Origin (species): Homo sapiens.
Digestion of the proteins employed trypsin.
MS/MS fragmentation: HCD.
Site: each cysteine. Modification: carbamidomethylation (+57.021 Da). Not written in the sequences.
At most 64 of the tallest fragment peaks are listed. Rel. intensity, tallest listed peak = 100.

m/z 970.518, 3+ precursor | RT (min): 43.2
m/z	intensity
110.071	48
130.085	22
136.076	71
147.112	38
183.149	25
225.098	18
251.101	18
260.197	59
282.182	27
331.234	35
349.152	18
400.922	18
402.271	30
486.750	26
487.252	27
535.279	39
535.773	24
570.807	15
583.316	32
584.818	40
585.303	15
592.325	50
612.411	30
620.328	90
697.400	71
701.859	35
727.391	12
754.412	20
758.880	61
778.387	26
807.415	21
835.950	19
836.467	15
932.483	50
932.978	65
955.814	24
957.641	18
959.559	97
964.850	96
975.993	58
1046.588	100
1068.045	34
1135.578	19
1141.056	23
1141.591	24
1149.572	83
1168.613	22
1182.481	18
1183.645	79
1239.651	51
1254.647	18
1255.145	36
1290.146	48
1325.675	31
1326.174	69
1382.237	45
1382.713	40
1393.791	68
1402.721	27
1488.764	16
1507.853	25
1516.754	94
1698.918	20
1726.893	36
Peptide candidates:
1. YSSNVRAPPPVAYNPIHSPSYPLAALK, 99%
Mods: none
Molecular formula: C135H205N35O37
Calculated monoisotopic mass: 2908.5236 Da
Share of listed intensity explained: 89%
Precursor neutral mass: 2908.532 Da
Assignments: 110.071 imm(H), 130.085 y_1-NH3, 136.076 imm(Y), 147.112 y_1, 225.098 internal HS, 251.101 b_2, 260.197 y_2, 282.182 internal PLA, 331.234 y_3, 349.152 internal AYN, 402.271 y_4, 486.750 b_9^2+, 487.252 b_9^2+ isotope, 535.279 b_10^2+, 583.316 y_11-H2O^2+, 584.818 b_11^2+, 592.325 y_11^2+, 612.411 y_6, 620.328 b_12^2+, 697.400 y_13^2+, 701.859 b_13^2+, 754.412 y_14^2+, 758.880 b_14^2+, 778.387 b_7, 807.415 b_15^2+, 835.950 y_15^2+, 932.483 b_17^2+, 932.978 b_17^2+ isotope, 959.559 y_9, 964.850 p-NH3^3+, 975.993 b_18^2+, 1046.588 y_10, 1068.045 b_20^2+, 1141.056 b_21-NH3^2+, 1149.572 b_21^2+, 1168.613 b_11, 1183.645 y_11, 1239.651 b_12, 1254.647 b_23^2+, 1255.145 b_23^2+ isotope, 1290.146 b_24^2+, 1325.675 b_25^2+, 1326.174 b_25^2+ isotope, 1382.237 b_26^2+, 1393.791 y_13, 1402.721 b_13, 1488.764 a_14, 1507.853 y_14, 1516.754 b_14, 1726.893 b_16